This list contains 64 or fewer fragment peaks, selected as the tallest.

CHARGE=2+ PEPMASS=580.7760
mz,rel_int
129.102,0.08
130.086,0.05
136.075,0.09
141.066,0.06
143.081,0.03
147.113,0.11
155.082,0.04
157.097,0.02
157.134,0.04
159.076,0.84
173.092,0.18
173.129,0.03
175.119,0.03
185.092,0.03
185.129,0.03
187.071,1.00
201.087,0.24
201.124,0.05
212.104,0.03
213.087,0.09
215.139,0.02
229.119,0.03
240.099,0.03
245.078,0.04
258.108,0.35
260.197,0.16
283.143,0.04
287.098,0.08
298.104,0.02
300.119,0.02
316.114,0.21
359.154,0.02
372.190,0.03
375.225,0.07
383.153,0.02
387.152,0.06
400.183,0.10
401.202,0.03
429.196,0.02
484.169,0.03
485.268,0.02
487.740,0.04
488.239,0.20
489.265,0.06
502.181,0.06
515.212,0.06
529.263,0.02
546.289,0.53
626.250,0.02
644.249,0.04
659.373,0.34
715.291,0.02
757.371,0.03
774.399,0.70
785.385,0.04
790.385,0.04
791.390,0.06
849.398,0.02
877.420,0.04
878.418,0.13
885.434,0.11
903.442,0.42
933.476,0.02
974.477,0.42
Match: DAAEDIGNDIK - high
Modifications: none
Formula: C47H77N13O21
Monoisotopic mass: 1159.5357 Da
Precursor error: +1.5 ppm
Share of listed intensity explained: 83%
Bonds covered: 9 of 10
Protein: LEA10 (RvY_02596-1, A0A1D1UR32)
Organism: Ramazzottius varieornatus
Peak labels: y1 +K (147.113) | y2 +I (260.197) | y3 +D (375.225) | y4 +N (489.265) | y5 +G (546.289) | y6 +I (659.373) | y7 +D (774.399) | y8 +E (903.442) | y9 +A (974.477) | y9²⁺ (487.740) | b2 +DA (187.071) | b3 +A (258.108) | b4 +E (387.152) | b5 +D (502.181) | y1-H2O (129.102) | y1-NH3 (130.086) | y5-NH3 (529.263) | y7-NH3 (757.371) | y8-H2O (885.434) | b3-H2O (240.099) | b5-H2O (484.169) | a2 (159.076) | a4 (359.154) | AA internal (143.081) | AE-CO internal (173.092) | AE internal (201.087) | DI-CO internal (201.124) | DI internal (229.119) | ED internal (245.078) | GND internal (287.098) | AED-H2O internal (298.104) | AED internal (316.114) | DIGN internal (400.183) | AEDI internal (429.196)

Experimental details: The study covers Ramazzottius varieornatus and Hypsibius exemplaris. Conditions of this sample: material: storage cells; treatment: starved 48 h. Proteolysis was carried out with trypsin. Acquisition: HCD on Orbitrap Exploris 480.